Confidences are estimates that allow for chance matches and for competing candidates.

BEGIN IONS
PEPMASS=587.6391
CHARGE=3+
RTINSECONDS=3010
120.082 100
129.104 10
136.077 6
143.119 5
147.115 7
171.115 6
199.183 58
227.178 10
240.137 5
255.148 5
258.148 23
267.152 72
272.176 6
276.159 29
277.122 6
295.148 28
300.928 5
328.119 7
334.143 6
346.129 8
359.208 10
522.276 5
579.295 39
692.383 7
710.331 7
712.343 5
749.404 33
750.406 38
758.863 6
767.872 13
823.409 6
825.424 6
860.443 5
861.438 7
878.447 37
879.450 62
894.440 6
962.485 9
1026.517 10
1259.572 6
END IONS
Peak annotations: y1 = 147.115 | y2 = 276.159 | y5 = 712.343 | y6 = 825.424 | y7 = 962.485 | y12^2 = 767.872 | b2 = 227.178 | y1-H2O = 129.104 | y2-H2O = 258.148 | y12-H2O^2 = 758.863 | a2 = 199.183 | internal-DTE-H2O = 328.119 | internal-DTE = 346.129 | immonium F = 120.082
Peptide: LIDTEVQHLAFW[+31.9898]EK [tentative]

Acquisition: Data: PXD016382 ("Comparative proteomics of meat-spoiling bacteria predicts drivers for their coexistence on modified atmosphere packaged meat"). Digestion: trypsin. The measurements used Q Exactive HF-X as the mass spectrometer and HCD for fragmentation.